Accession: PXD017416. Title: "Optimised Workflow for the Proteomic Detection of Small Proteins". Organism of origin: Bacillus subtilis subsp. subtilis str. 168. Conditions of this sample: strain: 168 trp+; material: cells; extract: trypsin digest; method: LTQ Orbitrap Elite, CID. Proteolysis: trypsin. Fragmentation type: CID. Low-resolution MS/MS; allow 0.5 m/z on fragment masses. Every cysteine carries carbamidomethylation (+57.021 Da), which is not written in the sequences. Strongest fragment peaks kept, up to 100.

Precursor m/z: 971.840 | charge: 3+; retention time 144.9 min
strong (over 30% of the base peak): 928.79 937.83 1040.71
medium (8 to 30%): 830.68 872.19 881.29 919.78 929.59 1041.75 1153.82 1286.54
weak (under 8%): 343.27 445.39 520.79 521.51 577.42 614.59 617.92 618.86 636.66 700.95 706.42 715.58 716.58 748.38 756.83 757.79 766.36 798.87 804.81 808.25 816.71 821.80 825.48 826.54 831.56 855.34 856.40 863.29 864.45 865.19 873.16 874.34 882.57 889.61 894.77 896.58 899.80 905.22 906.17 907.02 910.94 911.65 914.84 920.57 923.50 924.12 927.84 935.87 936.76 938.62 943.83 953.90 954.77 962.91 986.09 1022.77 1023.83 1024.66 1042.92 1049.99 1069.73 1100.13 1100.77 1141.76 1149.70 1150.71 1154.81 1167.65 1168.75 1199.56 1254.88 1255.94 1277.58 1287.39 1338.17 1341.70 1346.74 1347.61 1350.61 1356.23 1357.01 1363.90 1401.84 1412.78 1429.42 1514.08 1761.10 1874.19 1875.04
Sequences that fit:
1. TIQPGEEHQFPFTFTLPLDTPITVGK (confident, 99%)
Calculated monoisotopic mass: 2912.4960 Da | Bond coverage: 9 of 25 | Protein match: Sporulation-control protein spo0M (spo0M, P71088) | Precursor neutral mass: 2912.498 Da | Cleavage: one end was not made by the enzyme | Residues whose order the peaks leave open: T1-Q3, P4-F10, P11-F12, T13-F14, P17-D19, P21-I22, T23-K26
Fragment ions: b3 (343.27) | y11²⁺ (577.42) | y6 (614.59) | b12²⁺ (706.42) | y7 (715.58) | y7 13C (716.58) | y15-H2O²⁺ (816.71) | y8 or b14²⁺ (830.68) | y16-H2O²⁺ (865.19) | b15-H2O²⁺ (872.19) | y16²⁺ (874.34) | b15²⁺ (881.29) | b16-H2O²⁺ (928.79) | b16²⁺ (937.83) | y10-H2O (1022.77) | y10-H2O 13C (1023.83) | y10 (1040.71) | y10 13C (1041.75) | b19²⁺ (1100.13) | b20-H2O²⁺ (1141.76) | b10-H2O (1149.70) | y11 (1153.82) | y11 13C (1154.81) | b10 (1167.65) | b10 13C (1168.75) | y12 (1254.88) | b22²⁺ (1255.94) | y23²⁺ (1286.54)